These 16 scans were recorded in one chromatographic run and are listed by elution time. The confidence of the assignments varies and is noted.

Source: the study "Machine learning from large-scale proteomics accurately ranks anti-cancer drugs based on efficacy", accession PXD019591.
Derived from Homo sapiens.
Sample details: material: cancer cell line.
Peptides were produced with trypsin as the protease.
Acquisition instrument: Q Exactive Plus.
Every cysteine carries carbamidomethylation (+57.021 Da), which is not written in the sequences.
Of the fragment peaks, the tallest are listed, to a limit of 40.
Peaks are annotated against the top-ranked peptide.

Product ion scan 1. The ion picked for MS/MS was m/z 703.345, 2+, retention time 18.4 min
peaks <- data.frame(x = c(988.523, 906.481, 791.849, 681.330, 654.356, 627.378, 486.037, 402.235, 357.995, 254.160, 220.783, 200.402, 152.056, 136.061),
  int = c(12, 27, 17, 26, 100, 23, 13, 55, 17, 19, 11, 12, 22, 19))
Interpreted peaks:
ion	m/z
prec-98(2+)	654.356
y4	402.235
b9-98	906.481
b7-98	681.330
y6	627.378
b2	254.160
Peptide call: RPATADS(+79.97)PKPSAK
Estimated probability: 0.80
Competing matches: RPAT(+79.97)ADSPKPSAK - 0.10
The doubt is over which residue is modified.
Species: Homo sapiens

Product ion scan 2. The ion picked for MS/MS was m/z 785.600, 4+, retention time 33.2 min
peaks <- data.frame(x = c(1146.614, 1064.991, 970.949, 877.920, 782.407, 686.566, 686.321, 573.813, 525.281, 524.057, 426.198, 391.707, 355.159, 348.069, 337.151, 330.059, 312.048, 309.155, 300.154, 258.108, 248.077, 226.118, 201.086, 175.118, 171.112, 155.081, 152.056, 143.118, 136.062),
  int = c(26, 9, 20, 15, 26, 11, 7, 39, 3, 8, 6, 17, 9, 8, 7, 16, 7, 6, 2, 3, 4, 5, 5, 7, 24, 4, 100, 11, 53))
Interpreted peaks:
ion	m/z
y10(2+)	573.813
y10	1146.614
y6	782.407
b2	171.112
y18-98(2+)	970.949
y6(2+)	391.707
y16-98(2+)	877.920
a2	143.118
y20-98(2+)	1064.991
int AEPG	355.159
y1	175.118
int PGAEA	426.198
int AE	201.086
int PGA	226.118
int PG	155.081
y9(2+)	525.281
int GAE	258.108
b3	300.154
Peptide call: VAEPGAEATSSTGEES(+79.97)GSEHPPAVPMHNKR
Estimated probability: 0.50
Competing matches: VAEPGAEATSSTGEESGS(+79.97)EHPPAVPMHNKR - 0.40
The doubt is over which residue is modified.
Species: Homo sapiens

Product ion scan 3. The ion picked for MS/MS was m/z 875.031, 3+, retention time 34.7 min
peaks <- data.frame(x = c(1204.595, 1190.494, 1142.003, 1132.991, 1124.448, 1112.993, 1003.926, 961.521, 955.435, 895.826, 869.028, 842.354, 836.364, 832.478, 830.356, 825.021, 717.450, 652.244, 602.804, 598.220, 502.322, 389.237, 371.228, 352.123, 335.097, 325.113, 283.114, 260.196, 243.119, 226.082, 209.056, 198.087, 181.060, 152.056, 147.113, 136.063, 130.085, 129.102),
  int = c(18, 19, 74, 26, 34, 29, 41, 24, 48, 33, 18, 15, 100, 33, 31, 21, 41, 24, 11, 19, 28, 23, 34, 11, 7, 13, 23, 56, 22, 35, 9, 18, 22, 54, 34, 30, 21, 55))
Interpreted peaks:
ion	m/z
y20-98(2+)	1142.003
y2	260.196
y1-18	129.102
y16-98(2+)	955.435
y6	717.450
b2-17	226.082
y1	147.113
y3-18	371.228
y7	832.478
y4	502.322
y8	961.521
y3	389.237
y1-17	130.085
b6-18	598.220
y10	1204.595
prec-18(3+)	869.028
y10(2+)	602.804
Peptide call: QNGSNDS(+79.97)DRYSDNEEDSKIELK
Estimated probability: 0.50
Competing matches: QNGSNDSDRYS(+79.97)DNEEDSKIELK - 0.40
The doubt is over which residue is modified.
Species: Homo sapiens

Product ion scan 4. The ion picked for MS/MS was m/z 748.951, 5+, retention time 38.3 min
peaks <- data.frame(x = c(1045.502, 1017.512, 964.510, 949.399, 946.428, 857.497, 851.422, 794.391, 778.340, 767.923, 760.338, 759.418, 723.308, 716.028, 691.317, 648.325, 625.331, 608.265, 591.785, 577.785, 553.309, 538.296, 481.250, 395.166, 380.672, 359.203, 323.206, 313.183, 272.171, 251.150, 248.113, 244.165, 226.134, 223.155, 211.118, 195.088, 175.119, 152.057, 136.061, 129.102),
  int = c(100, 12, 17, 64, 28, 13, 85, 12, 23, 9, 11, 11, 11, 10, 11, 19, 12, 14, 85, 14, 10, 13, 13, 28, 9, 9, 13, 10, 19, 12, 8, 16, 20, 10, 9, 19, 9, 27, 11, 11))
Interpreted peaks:
ion	m/z
y16(2+)	851.422
y2	272.171
b5-98	481.250
int PPK	323.206
y8-18	857.497
b15-98(2+)	794.391
y15-17(2+)	759.418
y5	553.309
y1	175.119
y3	359.203
y15(2+)	767.923
b2-17	211.118
Peptide call: ARPSS(+79.97)PSTSWHRPASPCPS(+79.97)PGPGHTLPPKPPSPR
Estimated probability: 0.30
Competing matches: ARPS(+79.97)SPSTSWHRPASPCPS(+79.97)PGPGHTLPPKPPSPR - 0.10; ARPSSPSTSWHRPAS(+79.97)PCPS(+79.97)PGPGHTLPPKPPSPR - 0.05
The doubt is over which residue is modified.

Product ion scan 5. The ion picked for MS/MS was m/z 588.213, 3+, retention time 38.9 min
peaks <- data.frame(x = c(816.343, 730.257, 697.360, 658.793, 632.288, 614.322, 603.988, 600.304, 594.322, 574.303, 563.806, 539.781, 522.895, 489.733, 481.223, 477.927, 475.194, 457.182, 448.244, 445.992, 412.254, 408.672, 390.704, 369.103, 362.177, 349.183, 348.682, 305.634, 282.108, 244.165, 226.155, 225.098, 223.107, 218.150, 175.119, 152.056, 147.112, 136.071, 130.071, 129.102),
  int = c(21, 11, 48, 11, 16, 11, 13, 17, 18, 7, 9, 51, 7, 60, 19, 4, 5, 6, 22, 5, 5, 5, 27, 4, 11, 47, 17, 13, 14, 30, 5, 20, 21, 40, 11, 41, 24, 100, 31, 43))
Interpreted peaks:
ion	m/z
y1-18	129.102
y2	218.150
y1	147.112
y4	448.244
a2	223.107
y6-98	632.288
y6	730.257
b4-18	457.182
b4	475.194
Peptide call: YSHSYLS(+79.97)DS(+79.97)DTEAK
Estimated probability: 0.75

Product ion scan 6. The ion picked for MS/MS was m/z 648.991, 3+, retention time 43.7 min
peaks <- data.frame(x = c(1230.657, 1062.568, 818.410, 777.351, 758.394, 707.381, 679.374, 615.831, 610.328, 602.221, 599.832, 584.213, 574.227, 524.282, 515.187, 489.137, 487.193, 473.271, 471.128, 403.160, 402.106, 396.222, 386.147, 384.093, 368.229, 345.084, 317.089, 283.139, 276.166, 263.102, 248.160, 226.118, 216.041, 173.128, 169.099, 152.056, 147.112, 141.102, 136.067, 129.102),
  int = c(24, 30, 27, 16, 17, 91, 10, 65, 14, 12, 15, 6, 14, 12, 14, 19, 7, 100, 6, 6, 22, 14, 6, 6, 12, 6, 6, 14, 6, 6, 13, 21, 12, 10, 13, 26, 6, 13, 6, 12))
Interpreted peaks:
ion	m/z
y4	473.271
y6	707.381
y12(2+)	615.831
y10	1062.568
y7-17	818.410
y12	1230.657
int QP	226.118
int S(+79.97)TYG	489.137
int PAGG	283.139
y5	610.328
int GIQP	396.222
a5	574.227
y2	248.160
y1-18	129.102
int PAGGIQ	524.282
b5	602.221
b5-18	584.213
y1	147.112
Peptide call: IS(+79.97)TYGLPAGGIQPHPQTK
Estimated probability: 0.35
Competing matches: ISTY(+79.97)GLPAGGIQPHPQTK - 0.30; IST(+79.97)YGLPAGGIQPHPQTK - 0.20
The doubt is over which residue is modified.
Species: Homo sapiens

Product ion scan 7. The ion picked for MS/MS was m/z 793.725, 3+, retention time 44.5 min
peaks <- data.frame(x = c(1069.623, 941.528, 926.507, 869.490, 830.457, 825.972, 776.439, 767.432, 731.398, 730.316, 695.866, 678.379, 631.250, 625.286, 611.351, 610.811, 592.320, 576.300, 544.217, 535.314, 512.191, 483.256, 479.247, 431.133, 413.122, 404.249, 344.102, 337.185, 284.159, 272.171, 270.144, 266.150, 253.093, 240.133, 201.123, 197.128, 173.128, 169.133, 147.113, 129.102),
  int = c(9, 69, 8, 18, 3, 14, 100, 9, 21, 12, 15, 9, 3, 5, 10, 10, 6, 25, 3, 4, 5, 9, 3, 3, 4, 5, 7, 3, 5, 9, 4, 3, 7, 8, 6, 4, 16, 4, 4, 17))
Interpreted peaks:
ion	m/z
y15(2+)	776.439
y9	941.528
y7	731.398
y17(2+)	869.490
y1-18	129.102
a2	173.128
y16(2+)	825.972
b7-98	730.316
int PVSAQK	611.351
y13(2+)	678.379
y10	1069.623
y15-18(2+)	767.432
int PVSAQ	483.256
y18(2+)	926.507
b2	201.123
y4	404.249
int SVP	284.159
int VP	197.128
int VP-28	169.133
y10(2+)	535.314
b3-98	270.144
y1	147.113
b5-98	544.217
b6-98	631.250
int SVP-18	266.150
Peptide call: SLS(+79.97)CNSVPVSAQKPLPTEASVK
Estimated probability: 0.90
Competing matches: S(+79.97)LSCNSVPVSAQKPLPTEASVK - 0.05
The doubt is over which residue is modified.
Mods: phosphorylation on S3; Species: Homo sapiens; Residues whose order the peaks leave open: S1-L2, S3-C4, P8-V9, S10-Q12, P14-L15, P16-E18, A19-V21

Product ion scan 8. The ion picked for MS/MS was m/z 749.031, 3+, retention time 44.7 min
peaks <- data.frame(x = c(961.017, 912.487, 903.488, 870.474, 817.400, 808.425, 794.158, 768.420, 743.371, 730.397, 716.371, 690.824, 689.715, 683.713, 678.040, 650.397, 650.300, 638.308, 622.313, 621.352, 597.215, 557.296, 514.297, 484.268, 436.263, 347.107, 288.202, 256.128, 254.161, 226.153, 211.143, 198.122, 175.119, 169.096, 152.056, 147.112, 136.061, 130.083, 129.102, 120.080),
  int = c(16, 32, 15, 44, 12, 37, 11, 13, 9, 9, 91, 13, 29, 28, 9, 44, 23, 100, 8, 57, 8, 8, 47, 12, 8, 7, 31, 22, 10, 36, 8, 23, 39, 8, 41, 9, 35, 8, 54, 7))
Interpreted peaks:
ion	m/z
prec-98(3+)	716.371
b12-98(2+)	621.352
y4	514.297
y1	175.119
y8-98	808.425
b2	226.153
y2	288.202
b9	903.488
b16-98(2+)	817.400
Peptide call: KPGPPLSPEIRS(+79.97)PAGS(+79.97)PELR
Estimated probability: 0.90
Mods: phosphorylation on S12 and phosphorylation on S16; Species: Homo sapiens; Residues whose order the peaks leave open: K1-P2, G3-E9, I10-S16, P17-E18

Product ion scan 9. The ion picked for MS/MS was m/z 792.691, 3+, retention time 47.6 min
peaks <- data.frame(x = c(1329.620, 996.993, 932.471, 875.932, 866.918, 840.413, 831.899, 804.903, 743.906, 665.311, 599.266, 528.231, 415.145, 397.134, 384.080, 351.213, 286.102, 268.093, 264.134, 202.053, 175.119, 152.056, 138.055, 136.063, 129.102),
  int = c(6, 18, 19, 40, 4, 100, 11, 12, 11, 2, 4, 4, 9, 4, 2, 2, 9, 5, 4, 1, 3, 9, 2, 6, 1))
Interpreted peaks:
ion	m/z
y14(2+)	840.413
y15(2+)	875.932
y16(2+)	932.471
y17(2+)	996.993
y14-17(2+)	831.899
b4-98	415.145
b3-98	286.102
y11	1329.620
b5-98	528.231
y15-18(2+)	866.918
b6-98	599.266
y1	175.119
int PPR	351.213
b3	384.080
y11(2+)	665.311
Peptide call: S(+79.97)SEELAPPRPPGPCSFQHFR
Estimated probability: 0.55
Competing matches: SS(+79.97)EELAPPRPPGPCSFQHFR - 0.35
The doubt is over which residue is modified.
Species: Homo sapiens

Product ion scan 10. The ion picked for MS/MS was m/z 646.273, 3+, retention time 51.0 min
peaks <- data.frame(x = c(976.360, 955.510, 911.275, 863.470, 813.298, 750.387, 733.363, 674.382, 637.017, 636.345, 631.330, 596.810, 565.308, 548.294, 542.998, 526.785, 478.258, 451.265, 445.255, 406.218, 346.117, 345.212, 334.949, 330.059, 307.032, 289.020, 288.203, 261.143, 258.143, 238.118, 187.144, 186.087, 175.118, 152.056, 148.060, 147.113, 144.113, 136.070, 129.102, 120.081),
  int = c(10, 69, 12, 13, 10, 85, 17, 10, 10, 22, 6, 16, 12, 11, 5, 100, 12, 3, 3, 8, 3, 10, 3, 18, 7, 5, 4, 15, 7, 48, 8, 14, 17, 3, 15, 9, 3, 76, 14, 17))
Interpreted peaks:
ion	m/z
y6	750.387
y5	636.345
y6-17	733.363
y1	175.118
y7	863.470
y4	565.308
b8	911.275
b9-98	976.360
b8-98	813.298
y2	288.203
y3	451.265
Peptide call: AQS(+79.97)QEDGDYINANYIR
Estimated probability: 0.99
Mods: phosphorylation on S3; Species: Homo sapiens; Residues whose order the peaks leave open: A1-D8

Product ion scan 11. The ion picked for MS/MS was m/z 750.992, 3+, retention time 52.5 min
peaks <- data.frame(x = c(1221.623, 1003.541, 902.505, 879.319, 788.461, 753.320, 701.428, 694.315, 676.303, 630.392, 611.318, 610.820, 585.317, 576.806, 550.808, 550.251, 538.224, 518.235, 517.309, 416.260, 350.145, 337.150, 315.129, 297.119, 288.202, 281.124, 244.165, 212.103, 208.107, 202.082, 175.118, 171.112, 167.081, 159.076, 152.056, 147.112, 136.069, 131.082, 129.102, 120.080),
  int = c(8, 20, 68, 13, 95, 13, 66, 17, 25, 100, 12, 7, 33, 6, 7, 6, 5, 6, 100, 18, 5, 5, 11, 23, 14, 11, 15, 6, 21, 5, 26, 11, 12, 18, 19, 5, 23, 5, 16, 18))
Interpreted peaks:
ion	m/z
y4	517.309
y5	630.392
y7	788.461
y8	902.505
y6	701.428
y11-98(2+)	585.317
y1	175.118
y9	1003.541
y3	416.260
b2	159.076
y2	288.202
b9-18	879.319
b4-98	315.129
y10(2+)	550.808
int PN	212.103
a2	131.082
int NS	202.082
Peptide call: TGSS(+79.97)PNSVSSS(+79.97)PTNSAITQLR
Estimated probability: 0.50
Competing matches: TGS(+79.97)SPNSVSSS(+79.97)PTNSAITQLR - 0.10; TGSSPNS(+79.97)VSSS(+79.97)PTNSAITQLR - 0.10; TGSSPNSVS(+79.97)SS(+79.97)PTNSAITQLR - 0.05
The doubt is over which residue is modified.

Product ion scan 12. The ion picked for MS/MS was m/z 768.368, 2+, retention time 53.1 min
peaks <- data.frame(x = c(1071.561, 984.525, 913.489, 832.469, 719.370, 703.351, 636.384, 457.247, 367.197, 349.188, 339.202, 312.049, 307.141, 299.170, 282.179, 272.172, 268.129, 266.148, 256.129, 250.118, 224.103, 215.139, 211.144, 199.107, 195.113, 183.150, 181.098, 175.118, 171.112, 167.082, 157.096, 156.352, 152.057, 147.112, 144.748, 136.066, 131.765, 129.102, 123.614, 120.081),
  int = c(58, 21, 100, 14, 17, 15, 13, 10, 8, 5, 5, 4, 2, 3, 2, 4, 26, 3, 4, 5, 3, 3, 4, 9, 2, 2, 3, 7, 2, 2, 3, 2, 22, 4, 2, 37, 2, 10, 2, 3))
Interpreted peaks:
ion	m/z
y8	913.489
y10	1071.561
b3-98	268.129
y9	984.525
prec-98(2+)	719.370
y6	703.351
y8(2+)	457.247
b2	199.107
b4-98	367.197
y1	175.118
y2	272.172
int PL	211.144
int SAP	256.129
b2-18	181.098
a2	171.112
int APL	282.179
int PL-28	183.150
Peptide call: TPS(+79.97)VSAPLALSCPR
Estimated probability: 0.85
Competing matches: T(+79.97)PSVSAPLALSCPR - 0.15
The doubt is over which residue is modified.
Mods: phosphorylation on S3; Species: Homo sapiens; Residues whose order the peaks leave open: T1-P2, S3-V4, P7-L8, A9-C12

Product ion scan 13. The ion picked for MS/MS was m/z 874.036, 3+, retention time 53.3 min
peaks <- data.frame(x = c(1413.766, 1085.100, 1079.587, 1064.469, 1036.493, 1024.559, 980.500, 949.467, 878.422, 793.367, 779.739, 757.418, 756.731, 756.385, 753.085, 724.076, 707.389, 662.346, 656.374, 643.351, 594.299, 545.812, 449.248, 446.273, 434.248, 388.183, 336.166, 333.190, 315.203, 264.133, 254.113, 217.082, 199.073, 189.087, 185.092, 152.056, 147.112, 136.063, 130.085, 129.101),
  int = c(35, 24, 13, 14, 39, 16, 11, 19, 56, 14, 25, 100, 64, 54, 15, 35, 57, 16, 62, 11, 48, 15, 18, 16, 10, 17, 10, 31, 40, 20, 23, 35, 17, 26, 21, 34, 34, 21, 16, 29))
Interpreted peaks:
ion	m/z
y7	878.422
y9	1036.493
b2	217.082
y1	147.112
y2	333.190
y1-18	129.101
a2	189.087
y8	949.467
b2-18	199.073
y5	662.346
y3	446.273
y1-17	130.085
Peptide call: SEDS(+79.97)LLRNSDEEESASESELWK
Estimated probability: 0.55
Competing matches: SEDSLLRNS(+79.97)DEEESASESELWK - 0.30; S(+79.97)EDSLLRNSDEEESASESELWK - 0.05
The doubt is over which residue is modified.
Species: Homo sapiens

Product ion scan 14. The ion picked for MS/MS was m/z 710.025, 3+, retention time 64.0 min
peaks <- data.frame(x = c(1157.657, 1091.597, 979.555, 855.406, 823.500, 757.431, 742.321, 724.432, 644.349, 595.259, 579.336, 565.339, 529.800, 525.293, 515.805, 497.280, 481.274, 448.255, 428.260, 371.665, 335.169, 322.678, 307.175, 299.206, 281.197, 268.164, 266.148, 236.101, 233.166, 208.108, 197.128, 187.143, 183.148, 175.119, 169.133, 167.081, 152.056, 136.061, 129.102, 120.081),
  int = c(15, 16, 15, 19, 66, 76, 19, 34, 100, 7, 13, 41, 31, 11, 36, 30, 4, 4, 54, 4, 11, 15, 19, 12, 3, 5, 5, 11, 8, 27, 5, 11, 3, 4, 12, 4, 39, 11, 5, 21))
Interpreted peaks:
ion	m/z
y6-98	644.349
y7-98	757.431
b9	823.500
y4	428.260
b8	724.432
y5-98	497.280
imm(F)	120.081
y6	742.321
y7	855.406
b11-98	979.555
y6-98(2+)	322.678
int PV-28	169.133
b3	299.206
y5	595.259
int PV	197.128
int GLP	268.164
y6(2+)	371.665
y1	175.119
b3-18	281.197
Peptide call: KGLPLGSAVSS(+79.97)PVLFS(+79.97)PVGR
Estimated probability: 0.70
Competing matches: KGLPLGSAVS(+79.97)SPVLFS(+79.97)PVGR - 0.20
The doubt is over which residue is modified.
Species: Homo sapiens

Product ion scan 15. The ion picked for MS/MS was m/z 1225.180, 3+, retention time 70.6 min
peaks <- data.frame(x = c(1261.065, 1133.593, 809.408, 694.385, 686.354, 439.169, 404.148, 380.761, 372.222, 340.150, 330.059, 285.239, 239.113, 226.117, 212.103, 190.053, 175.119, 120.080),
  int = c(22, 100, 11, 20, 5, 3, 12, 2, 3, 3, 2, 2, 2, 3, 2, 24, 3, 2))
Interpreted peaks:
ion	m/z
y10	1133.593
b1	190.053
y6	694.385
b3	404.148
y7	809.408
y12(2+)	686.354
y1	175.119
b3-64	340.150
int WDH	439.169
int PN	212.103
int TH	239.113
imm(F)	120.080
Peptide call: (+42.01)-M(+15.99)VDYSVWDHIEVS(+79.97)DDEDETHPNIDTASLFR
Estimated probability: 0.25
Competing matches: (+42.01)-M(+15.99)VDYS(+79.97)VWDHIEVSDDEDETHPNIDTASLFR - 0.25; (+42.01)-M(+15.99)VDY(+79.97)SVWDHIEVSDDEDETHPNIDTASLFR - 0.10
The doubt is over which residue is modified.

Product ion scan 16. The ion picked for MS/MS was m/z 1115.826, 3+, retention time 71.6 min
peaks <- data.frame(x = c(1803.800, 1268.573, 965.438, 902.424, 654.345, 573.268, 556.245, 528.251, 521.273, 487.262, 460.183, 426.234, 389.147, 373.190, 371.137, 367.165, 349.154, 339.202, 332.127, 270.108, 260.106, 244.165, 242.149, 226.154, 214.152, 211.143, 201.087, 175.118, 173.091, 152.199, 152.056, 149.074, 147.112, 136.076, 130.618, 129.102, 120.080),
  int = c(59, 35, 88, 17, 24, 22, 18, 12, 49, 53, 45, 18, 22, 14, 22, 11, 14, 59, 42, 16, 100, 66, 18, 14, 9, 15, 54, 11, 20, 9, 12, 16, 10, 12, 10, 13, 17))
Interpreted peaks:
ion	m/z
int MQ	260.106
y8	965.438
y2	244.165
int PLQ	339.202
y16-98	1803.800
b2	201.087
y4	521.273
b4	460.183
b3	332.127
y11-98	1268.573
int PLQISD	654.345
int EMQ-18	371.137
b5	573.268
int EMQ	389.147
a2	173.091
int QL	242.149
int SPLQ	426.234
b5-17	556.245
imm(F)	120.080
int PL	211.143
y2-18	226.154
int MQL	373.190
y1-18	129.102
imm(Y)	136.076
y1	147.112
Peptide call: AEMQLMSPLQISDPFGSFPHS(+79.97)PTMDNYPK
Estimated probability: 0.90
Mods: phosphorylation on S21; Species: Homo sapiens; Residues whose order the peaks leave open: A1-E2, M6-S21, P22-D25, N26-Y27